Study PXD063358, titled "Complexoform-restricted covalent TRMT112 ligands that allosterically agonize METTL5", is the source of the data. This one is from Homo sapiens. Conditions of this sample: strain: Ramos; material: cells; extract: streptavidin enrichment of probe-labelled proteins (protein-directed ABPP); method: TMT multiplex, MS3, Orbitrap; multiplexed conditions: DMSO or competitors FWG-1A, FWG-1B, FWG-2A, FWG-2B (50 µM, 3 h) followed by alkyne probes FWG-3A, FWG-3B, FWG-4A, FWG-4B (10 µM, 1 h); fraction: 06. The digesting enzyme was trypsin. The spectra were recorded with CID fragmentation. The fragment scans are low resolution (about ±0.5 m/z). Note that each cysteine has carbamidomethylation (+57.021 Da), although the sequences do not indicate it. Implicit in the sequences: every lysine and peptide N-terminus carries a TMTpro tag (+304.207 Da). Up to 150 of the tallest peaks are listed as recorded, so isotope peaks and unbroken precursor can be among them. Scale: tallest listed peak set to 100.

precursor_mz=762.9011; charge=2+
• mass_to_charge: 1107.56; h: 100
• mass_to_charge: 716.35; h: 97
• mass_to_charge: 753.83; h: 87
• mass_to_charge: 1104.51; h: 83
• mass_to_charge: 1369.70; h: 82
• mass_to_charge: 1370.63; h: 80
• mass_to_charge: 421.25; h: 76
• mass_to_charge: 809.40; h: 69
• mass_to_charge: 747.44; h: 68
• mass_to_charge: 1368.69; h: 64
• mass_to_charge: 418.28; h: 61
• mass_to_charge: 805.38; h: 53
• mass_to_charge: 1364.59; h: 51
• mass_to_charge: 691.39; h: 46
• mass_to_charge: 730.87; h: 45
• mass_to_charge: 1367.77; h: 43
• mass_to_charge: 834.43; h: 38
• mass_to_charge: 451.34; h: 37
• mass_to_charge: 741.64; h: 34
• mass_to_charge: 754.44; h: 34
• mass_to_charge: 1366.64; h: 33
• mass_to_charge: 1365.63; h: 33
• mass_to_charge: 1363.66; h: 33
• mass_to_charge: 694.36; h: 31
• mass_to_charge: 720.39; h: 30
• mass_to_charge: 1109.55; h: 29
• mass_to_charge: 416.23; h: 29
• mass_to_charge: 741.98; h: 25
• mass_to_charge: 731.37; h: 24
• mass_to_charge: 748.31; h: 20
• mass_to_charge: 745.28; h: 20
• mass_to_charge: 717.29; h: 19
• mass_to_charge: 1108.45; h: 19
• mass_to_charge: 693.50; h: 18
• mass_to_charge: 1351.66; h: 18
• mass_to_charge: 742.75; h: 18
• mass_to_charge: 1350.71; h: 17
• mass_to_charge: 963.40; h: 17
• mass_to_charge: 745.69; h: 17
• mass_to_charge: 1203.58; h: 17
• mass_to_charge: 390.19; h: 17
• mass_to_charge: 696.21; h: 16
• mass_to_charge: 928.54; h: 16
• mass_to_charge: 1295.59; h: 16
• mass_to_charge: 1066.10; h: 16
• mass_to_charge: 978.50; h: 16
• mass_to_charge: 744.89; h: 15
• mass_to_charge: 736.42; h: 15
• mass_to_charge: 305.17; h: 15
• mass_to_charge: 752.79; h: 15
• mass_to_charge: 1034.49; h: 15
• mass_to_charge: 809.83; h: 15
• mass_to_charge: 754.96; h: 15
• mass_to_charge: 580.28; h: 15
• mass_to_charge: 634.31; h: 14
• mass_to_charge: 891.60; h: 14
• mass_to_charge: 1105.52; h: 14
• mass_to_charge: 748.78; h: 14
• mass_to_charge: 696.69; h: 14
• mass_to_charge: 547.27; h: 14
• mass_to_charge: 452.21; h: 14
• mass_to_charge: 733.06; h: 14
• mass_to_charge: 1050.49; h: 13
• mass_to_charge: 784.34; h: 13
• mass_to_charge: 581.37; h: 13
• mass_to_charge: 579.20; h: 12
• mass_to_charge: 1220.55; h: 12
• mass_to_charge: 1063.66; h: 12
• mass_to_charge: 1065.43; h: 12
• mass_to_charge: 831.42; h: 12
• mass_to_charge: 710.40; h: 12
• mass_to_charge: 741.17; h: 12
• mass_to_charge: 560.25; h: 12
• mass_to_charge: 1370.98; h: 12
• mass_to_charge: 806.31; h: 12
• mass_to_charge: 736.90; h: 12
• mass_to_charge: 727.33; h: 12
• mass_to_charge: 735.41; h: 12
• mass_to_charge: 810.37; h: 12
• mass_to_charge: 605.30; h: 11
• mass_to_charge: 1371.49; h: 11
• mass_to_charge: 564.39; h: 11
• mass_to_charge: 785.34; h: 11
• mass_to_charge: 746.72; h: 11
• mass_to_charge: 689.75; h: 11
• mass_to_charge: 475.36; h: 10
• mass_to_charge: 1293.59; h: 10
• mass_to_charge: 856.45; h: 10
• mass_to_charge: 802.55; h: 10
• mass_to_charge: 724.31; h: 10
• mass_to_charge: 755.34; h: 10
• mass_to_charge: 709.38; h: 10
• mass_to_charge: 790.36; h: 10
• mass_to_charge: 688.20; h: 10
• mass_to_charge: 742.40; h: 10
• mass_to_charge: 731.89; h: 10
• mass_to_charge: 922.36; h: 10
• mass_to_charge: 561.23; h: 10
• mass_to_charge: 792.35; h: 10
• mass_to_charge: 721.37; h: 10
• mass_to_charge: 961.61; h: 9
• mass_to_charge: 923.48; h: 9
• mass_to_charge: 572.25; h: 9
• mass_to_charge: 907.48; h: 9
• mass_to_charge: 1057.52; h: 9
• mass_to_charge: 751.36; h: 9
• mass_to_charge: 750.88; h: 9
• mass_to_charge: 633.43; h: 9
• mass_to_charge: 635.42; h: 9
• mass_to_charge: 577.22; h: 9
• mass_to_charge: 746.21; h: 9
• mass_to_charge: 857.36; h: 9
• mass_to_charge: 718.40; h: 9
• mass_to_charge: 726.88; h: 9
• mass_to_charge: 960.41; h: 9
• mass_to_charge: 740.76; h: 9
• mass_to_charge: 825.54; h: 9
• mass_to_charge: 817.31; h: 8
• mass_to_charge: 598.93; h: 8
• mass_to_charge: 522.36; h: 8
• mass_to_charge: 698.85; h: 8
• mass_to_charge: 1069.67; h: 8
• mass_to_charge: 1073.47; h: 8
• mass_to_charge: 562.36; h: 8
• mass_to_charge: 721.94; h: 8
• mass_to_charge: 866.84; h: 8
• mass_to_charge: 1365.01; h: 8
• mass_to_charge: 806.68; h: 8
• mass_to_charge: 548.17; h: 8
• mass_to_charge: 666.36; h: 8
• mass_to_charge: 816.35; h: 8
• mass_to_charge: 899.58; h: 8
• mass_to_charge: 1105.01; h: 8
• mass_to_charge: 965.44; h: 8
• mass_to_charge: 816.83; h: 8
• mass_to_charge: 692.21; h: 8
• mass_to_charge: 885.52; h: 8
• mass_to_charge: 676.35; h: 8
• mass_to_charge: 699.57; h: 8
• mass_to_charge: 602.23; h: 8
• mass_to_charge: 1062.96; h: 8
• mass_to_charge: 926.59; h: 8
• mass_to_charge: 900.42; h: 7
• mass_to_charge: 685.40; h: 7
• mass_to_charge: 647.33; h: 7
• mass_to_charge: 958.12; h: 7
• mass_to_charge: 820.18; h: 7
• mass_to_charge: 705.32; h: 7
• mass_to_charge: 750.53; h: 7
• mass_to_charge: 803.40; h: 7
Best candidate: IGSENPSDVFR
Certainty: 0.99
Theoretical neutral mass: 1523.7905 Da; Precursor error: -1.8 ppm; Species: Homo sapiens; Precursor neutral mass: 1523.788 Da; Stretches of unproven order: P6-D8
Interpreted peaks:
305.17  y2-NH3
418.28  b1
421.25  y3
475.36  b2
562.36  b3
605.30  y5-H2O
691.39  b4
692.21  b4 iso1
720.39  y6
721.37  y6 iso1
753.83  precursor-H2O 2+
805.38  b5
806.31  b5 iso1
816.35  y7-H2O
834.43  y7
885.52  b6-NH3
963.40  y8
1050.49  y9
1104.51  b8
1107.56  y10
1108.45  y10 iso1
1203.58  b9
1350.71  b10
1351.66  b10 iso1